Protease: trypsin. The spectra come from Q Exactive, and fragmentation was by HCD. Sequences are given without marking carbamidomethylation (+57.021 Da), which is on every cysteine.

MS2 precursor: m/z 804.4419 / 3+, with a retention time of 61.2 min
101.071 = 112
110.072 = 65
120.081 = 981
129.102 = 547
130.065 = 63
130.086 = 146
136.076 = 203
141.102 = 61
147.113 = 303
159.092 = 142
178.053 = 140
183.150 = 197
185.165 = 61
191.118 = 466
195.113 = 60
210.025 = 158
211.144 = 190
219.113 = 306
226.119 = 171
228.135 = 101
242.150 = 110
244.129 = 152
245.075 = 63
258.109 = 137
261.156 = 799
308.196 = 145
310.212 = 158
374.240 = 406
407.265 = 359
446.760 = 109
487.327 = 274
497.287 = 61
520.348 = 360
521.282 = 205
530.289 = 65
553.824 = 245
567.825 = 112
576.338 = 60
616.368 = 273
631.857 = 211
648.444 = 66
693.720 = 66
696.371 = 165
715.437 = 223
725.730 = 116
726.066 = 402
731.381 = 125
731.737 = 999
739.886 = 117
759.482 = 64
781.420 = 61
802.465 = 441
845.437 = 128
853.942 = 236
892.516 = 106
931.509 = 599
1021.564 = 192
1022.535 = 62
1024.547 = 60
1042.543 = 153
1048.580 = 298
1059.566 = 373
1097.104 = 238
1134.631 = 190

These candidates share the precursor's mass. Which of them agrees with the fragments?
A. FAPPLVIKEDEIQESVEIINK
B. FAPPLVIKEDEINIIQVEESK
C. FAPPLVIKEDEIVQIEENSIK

Answer: A
Counting the matched b and y ions gives 13 for A, 6 for B and 6 for C.

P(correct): 99%
Matched peaks:
| m/z | ion |
|---|---|
| 101.071 | imm Q |
| 120.081 | imm F |
| 129.102 | y1-H2O |
| 130.086 | y1-NH3 |
| 147.113 | y1 |
| 183.150 | int PL-CO |
| 191.118 | a2 |
| 195.113 | int PP |
| 211.144 | int PL |
| 219.113 | b2 |
| 228.135 | int IN |
| 242.150 | int IQ |
| 244.129 | y2-NH3 |
| 245.075 | int ED |
| 258.109 | int QE |
| 261.156 | y2 |
| 308.196 | int PPL |
| 310.212 | int PLV |
| 374.240 | y3 |
| 407.265 | int PPLV |
| 487.327 | y4 |
| 520.348 | int PPLVI |
| 521.282 | y9-H2O++ |
| 530.289 | y9++ |
| 616.368 | y5 |
| 648.444 | int PPLVIK |
| 715.437 | y6 |
| 731.737 | y19+++ |
| 802.465 | y7 |
| 931.509 | y8 |
| 1042.543 | y9-NH3 |
| 1048.580 | y18++ |
| 1059.566 | y9 |
| 1097.104 | y19++ |